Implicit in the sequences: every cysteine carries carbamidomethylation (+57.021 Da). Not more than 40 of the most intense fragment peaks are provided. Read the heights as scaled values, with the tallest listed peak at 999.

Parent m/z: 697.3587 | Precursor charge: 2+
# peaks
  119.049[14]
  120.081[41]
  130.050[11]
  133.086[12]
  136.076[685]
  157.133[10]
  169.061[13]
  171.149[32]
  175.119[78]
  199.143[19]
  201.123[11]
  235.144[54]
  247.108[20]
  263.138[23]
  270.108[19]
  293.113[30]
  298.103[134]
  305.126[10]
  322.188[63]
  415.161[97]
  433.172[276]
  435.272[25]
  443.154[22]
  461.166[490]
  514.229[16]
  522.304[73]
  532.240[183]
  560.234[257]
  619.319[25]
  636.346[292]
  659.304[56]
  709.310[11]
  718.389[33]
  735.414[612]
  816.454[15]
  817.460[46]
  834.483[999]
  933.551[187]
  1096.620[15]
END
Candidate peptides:
#1 (pyro)-QGEYVVVNSLFR 99%
Mods: cyclisation to pyroglutamate on the N-terminus
Molecular formula: C64H96N16O19
Mass error: -0.7 ppm
Matched intensity: 96%
Bonds covered: 10 of 11
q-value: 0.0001
Protein match: Scarecrow-like protein 14 (SCL14, Q9XE58)
Order not shown by the fragments: Q1-G2
Explained peaks: 834.483 = y7 | 136.076 = imm Y | 735.414 = y6 | 461.166 = b4 | 636.346 = y5 | 433.172 = a4 | 560.234 = b5 | 933.551 = y8 | 532.240 = a5 | 298.103 = b3 | 175.119 = y1 | 522.304 = y4 | 322.188 = y2 | 659.304 = b6 | 235.144 = int. YV-28 | 817.460 = y7-17 | 120.081 = imm F | 718.389 = y6-17 | 171.149 = int. VV-28 | 293.113 = int. EY | 619.319 = y5-17 | 435.272 = y3 | 263.138 = int. YV | 443.154 = b4-18 | 199.143 = int. VV | 270.108 = a3 | 1096.620 = y9 | 169.061 = b2 | 201.123 = int. SL

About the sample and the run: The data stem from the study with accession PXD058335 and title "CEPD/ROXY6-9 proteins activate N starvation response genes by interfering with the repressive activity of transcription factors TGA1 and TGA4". Sample source (organism): Arabidopsis thaliana. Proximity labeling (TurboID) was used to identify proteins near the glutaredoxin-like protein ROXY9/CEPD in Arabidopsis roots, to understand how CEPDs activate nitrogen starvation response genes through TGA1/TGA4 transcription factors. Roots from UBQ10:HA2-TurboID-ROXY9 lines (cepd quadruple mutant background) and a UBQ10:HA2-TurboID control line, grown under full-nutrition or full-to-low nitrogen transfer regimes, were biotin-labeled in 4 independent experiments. Sample conditions: strain: Col-0; material: root; treatment: biotin 150 µM, 1 h; extract: streptavidin pull-down of biotinylated proteins. Digest: trypsin. Tandem mass spectra were obtained on Q Exactive HF. Fragment m/z values are singly charged equivalents where a charge could be assigned, and as recorded otherwise.